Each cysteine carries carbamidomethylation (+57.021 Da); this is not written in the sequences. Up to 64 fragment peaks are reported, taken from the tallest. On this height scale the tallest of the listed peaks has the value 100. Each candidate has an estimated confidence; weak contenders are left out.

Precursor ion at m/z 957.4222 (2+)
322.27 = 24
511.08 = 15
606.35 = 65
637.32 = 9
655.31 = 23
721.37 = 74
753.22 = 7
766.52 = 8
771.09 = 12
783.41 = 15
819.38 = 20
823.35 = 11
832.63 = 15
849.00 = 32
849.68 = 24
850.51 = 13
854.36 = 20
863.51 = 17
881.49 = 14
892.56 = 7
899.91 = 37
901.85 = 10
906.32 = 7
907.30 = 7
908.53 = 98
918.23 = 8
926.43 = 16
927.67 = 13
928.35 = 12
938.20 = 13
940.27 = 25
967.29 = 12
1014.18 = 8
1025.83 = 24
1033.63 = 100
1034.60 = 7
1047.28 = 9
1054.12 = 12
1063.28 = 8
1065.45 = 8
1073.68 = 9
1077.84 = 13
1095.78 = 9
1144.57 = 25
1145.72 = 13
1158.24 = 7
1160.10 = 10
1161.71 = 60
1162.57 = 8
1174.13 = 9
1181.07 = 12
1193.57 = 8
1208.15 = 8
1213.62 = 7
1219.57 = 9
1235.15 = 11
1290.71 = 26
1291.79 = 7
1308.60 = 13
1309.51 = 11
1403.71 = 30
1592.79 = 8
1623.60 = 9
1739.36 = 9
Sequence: GNS(+79.97)GDLEQALQDGNIFR (very strong)
Modified residues: phosphorylation on S3 | Error: -0.9 ppm | Bond coverage: 8 of 16 | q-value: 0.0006 | Precursor neutral mass: 1912.830 Da | Stretches of unproven order: G1-D5, A9-L10, G13-I15, F16-R17
Ion assignments:
322.27 y2+ +FR
606.35 y5+ +GNI
721.37 y6+ +D
849.68 y7+ +Q
1033.63 y9+ +AL
1161.71 y10+ +Q
1290.71 y11+ +E
1403.71 y12+ +L
511.08 b5+
753.22 b7+ +LE
881.49 b8+ +Q
1065.45 b10+ +AL
1193.57 b11+ +Q
1308.60 b12+ +D
1592.79 b15+ +GNI
1144.57 y10-NH3+
655.31 b7-H3PO4+
783.41 b8-H3PO4+
854.36 b9-H3PO4+
908.53 prec-H3PO4++
850.51 y7+ isotope
1034.60 y9+ isotope
1145.72 y10-NH3+ isotope
1162.57 y10+ isotope
1291.79 y11+ isotope
1309.51 b12+ isotope

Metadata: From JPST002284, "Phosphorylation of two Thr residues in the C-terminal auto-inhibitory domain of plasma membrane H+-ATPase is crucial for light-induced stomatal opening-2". This one is from Arabidopsis thaliana. Experimental condition: material: guard cell protoplasts; extract: phosphopeptide enrichment (HAMMOC titania). Digestion of the proteins employed trypsin. Source instrument: LTQ Orbitrap. Low-resolution MS/MS; allow 0.5 m/z on fragment masses.